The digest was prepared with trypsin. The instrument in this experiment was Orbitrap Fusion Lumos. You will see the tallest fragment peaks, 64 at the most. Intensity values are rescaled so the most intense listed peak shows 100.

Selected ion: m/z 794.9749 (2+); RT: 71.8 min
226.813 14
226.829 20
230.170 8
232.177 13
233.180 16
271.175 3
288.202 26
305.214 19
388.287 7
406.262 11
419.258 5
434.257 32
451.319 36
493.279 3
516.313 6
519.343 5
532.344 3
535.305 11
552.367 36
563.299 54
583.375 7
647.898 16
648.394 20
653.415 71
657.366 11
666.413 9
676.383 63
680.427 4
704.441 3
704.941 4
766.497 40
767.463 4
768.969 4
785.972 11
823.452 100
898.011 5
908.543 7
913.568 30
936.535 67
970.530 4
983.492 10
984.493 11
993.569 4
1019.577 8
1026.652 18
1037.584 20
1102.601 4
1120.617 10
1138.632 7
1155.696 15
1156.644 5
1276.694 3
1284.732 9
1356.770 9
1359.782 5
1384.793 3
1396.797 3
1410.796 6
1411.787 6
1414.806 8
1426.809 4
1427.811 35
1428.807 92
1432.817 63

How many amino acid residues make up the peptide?
The peptide has 8 residues.

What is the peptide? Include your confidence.
(tmtpro)-EELFITTK(tmtpro)
Est. probability: 99%
Also possible: none

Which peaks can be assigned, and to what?
  305.21 intact tag
  406.26 a1
  434.26 b1
  451.32 y1
  535.31 a2
  552.37 y2
  563.30 b2
  648.39 a3
  653.42 y3
  676.38 b3
  766.50 y4
  785.97 precursor-H2O++
  823.45 b4
  908.54 a5
  913.57 y5
  936.54 b5
  1019.58 b6-H2O
  1026.65 y6
  1037.58 b6
  1120.62 b7-H2O
  1138.63 b7
  1155.70 y7